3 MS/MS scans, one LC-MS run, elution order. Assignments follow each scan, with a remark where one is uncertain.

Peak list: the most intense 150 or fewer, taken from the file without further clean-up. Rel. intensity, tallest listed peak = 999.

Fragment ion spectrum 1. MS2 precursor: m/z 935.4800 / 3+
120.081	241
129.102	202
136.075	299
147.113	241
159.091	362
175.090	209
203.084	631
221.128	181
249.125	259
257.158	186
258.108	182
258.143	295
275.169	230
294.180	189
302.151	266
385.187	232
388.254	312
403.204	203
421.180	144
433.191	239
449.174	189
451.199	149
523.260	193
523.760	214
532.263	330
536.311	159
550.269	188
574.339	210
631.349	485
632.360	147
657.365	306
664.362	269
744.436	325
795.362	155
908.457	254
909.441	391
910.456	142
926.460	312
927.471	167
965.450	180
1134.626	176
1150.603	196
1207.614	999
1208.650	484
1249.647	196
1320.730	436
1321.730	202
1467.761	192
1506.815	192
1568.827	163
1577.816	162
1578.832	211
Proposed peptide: QEAHFSLIHYAGTVDYNILGWLQK at M+1 (99%)
Protein's organism: Rattus norvegicus
Precursor neutral mass: 2803.418 Da (M+1 peak)
Assigned peaks: y5 = 631.349; b8-17 = 909.441; imm. W = 159.091; b9^2 = 532.263; y6 = 744.436; b8 = 926.460; y3 = 388.254; imm. Y = 136.075; y2-17 = 258.143; b8-18 = 908.457; y1 = 147.113; imm. F = 120.081; y2 = 275.169; b9-17^2 = 523.760; y14 M+1 = 1578.832; y4 = 574.339; y1-18 = 129.102; y10 = 1249.647; b9-18^2 = 523.260; y13 = 1506.815; b4-17 = 449.174; y2-18 = 257.158; b2 = 258.108; b17-17^2 = 965.450; y9 = 1134.626; b8 M+1 = 927.471; y14 = 1577.816; b7-18 = 795.362

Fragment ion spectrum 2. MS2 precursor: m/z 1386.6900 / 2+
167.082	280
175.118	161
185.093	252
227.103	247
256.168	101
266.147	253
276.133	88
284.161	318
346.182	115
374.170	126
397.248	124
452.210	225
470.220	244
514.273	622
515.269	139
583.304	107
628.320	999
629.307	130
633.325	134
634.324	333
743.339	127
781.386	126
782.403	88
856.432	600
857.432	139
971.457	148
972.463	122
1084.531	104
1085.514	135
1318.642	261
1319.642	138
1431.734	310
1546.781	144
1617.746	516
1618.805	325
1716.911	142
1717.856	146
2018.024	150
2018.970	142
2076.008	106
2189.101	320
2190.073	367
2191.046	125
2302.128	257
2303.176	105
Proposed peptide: GEPSVIGGGPGFVADLSFLDLDNPAGNR at M+1 (90%)
Protein's organism: Rattus norvegicus
Precursor neutral mass: 2771.365 Da (M+1 peak)
Assigned peaks: y6 = 628.320; y5 = 514.273; y8 = 856.432; y22 = 2189.101; int. PSV = 284.161; y13 = 1431.734; int. PS-18 = 167.082; y12 = 1318.642; y23 = 2302.128; int. PSV-18 = 266.147; int. PS = 185.093; int. EP = 227.103; b5 = 470.220; b5-18 = 452.210; y1 = 175.118; y19 = 2018.024; y9 = 971.457; y8 M+1 = 857.432; y12 M+1 = 1319.642; y7 = 743.339; y9 M+1 = 972.463; y3 = 346.182; b6 = 583.304; y10 = 1084.531

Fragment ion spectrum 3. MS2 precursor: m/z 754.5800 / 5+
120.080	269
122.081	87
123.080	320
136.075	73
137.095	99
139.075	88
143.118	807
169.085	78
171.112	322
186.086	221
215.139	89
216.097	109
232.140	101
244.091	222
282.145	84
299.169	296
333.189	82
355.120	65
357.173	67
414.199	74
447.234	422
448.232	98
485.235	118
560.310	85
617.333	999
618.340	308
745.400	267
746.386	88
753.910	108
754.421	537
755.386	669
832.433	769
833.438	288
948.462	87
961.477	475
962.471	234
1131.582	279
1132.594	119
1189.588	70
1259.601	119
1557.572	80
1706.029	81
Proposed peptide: GLQDAGQGAPAHAGLAELGHMLAQTLQGLESQGINTGR at M+1 (70%); else GLQDAGQGAPAHAGLAELGHMLAQTLQ(+0.98)GLESQGINTGR (5%); else GLQDAGQGAPAHAGLAELGHMLAQ(+0.98)TLQGLESQGINTGR (5%); else GLQDAGQ(+0.98)GAPAHAGLAELGHMLAQTLQGLESQGINTGR (5%)
Deamidation and a 13C precursor both add about 1 Da.
Protein's organism: Rattus norvegicus
Precursor neutral mass: 3767.864 Da (M+1 peak)
Assigned peaks for the first candidate: y6 = 617.333; a2 = 143.118; y8 = 832.433; y9 = 961.477; y4 = 447.234; b2 = 171.112; y6 M+1 = 618.340; b3 = 299.169; y8 M+1 = 833.438; y11 = 1131.582; y7 = 745.400; int. QD = 244.091; int. GQ = 186.086; y11 M+1 = 1132.594; b5 = 485.235; int. SQ = 216.097; y2 = 232.140; int. TL = 215.139; b11-18 = 948.462; y5 = 560.310; b3-17 = 282.145; y3 = 333.189; b4 = 414.199; b25-18^2 = 1189.588

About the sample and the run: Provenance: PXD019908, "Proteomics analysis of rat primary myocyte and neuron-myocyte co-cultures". The sample was taken from Rattus norvegicus. Enzyme: trypsin. Instrument of acquisition: Q Exactive.